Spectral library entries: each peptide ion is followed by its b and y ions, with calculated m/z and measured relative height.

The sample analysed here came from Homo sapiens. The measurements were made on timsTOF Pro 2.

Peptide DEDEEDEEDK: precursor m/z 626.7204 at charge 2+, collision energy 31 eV
245.077; 42% b2
262.140; 47% y2
360.104; 31% b3
391.182; 33% y3
489.146; 52% b4
520.225; 20% y4
618.189; 11% b5
635.252; 92% y5
733.216; 14% b6
764.294; 100% y6
862.258; 5% b7
893.337; 24% y7
991.301; 2% b8
1008.364; 79% y8
1106.328; 8% b9
1137.407; 2% y9

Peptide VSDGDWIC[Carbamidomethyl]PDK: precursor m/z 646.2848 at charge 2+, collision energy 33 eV
262.140; 16% y2
302.135; 16% b3
359.156; 23% b4
359.193; 100% y3
474.183; 16% b5
519.223; 58% y4
632.307; 51% y5
660.262; 6% b6
773.346; 20% b7
818.387; 39% y6
990.435; 15% y8
1105.462; 28% y9
1192.494; 22% y10

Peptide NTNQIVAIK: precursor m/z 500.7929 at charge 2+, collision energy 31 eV
260.197; 73% y2
330.141; 53% b3
331.234; 44% y3
430.302; 100% y4
458.199; 73% b4
543.386; 55% y5
671.445; 50% y6
785.488; 33% y7

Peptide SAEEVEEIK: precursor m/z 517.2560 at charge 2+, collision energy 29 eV
260.197; 60% y2
288.119; 52% b3
389.239; 96% y3
417.162; 13% b4
516.230; 80% b5
518.282; 39% y4
617.350; 49% y5
645.273; 13% b6
746.393; 82% y6
875.436; 100% y7
946.473; 50% y8

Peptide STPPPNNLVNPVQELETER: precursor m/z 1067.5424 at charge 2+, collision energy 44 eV
383.193; 100% b4
534.252; 100% y4
594.288; 68% b6
647.336; 39% y5
776.378; 37% y6
821.415; 41% b8
920.484; 80% b9
1100.558; 73% y9

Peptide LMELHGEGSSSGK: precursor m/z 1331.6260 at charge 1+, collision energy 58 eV
245.132; 46% b2
291.166; 42% y3
374.174; 28% b3
465.230; 11% y5
522.252; 36% y6
624.317; 51% b5
651.294; 41% y7
681.339; 10% b6
708.316; 100% y8
810.381; 77% b7
845.375; 43% y9
867.403; 31% b8
954.435; 35% b9
958.459; 41% y10
1041.467; 36% b10
1087.501; 32% y11
1128.499; 38% b11